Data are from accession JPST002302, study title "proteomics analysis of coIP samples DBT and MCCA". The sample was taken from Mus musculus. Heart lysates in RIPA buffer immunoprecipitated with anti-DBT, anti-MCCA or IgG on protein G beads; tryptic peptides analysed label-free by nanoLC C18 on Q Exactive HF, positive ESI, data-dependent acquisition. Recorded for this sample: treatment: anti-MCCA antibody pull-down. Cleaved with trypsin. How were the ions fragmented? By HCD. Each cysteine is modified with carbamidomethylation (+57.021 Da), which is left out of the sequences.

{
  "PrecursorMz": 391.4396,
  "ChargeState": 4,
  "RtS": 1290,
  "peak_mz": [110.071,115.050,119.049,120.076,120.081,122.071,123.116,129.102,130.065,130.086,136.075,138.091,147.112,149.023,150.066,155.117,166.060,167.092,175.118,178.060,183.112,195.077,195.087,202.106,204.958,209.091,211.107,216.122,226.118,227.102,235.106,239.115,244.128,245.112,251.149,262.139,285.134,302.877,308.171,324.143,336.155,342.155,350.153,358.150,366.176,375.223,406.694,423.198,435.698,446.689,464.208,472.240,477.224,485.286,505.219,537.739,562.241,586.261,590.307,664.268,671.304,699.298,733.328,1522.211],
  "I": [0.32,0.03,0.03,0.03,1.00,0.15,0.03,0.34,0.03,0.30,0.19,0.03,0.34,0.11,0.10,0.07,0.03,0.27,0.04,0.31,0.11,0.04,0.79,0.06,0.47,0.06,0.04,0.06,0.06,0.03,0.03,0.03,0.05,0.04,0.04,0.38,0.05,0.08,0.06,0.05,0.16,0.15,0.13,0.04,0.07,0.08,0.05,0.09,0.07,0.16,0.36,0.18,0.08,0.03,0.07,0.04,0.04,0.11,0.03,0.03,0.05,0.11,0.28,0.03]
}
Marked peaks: 147.112: y1 +K | 262.139: y2 +D | 375.223: y3 +L | 195.087: b2 +GH | 342.155: b3 +F | 505.219: b4 +Y | 562.241: b5 +G | 699.298: b6 +H | 350.153: b6^2+ | 406.694: b7^2+ +L | 464.208: b8^2+ +D | 537.739: b9^2+ +F | 129.102: y1-H2O | 130.086: y1-NH3 | 244.128: y2-H2O | 245.112: y2-NH3 | 472.240: y4-NH3 | 324.143: b3-H2O | 167.092: a2 | 477.224: a4 | 671.304: a6 | 251.149: int(HL) | 285.134: int(HF) | 308.171: int(GHL) | 358.150: int(YGH) | 366.176: int(HLD) | 423.198: int(GHLD) | 110.071: imm. H | 120.081: imm. F | 136.075: imm. Y
Candidates, best first:
  GHFYGHLDFNLDK - 99%
Mods: none | Theoretical neutral mass: 1561.7314 Da | Precursor error: -1.3 ppm | Intensity explained: 66% | Backbone bonds with an ion: 11 of 12 | Protein: Glycogen [starch] synthase, muscle (Gys1, Q9Z1E4) | Precursor neutral mass: 1561.729 Da | Order not fixed by the main ion series: G1-H2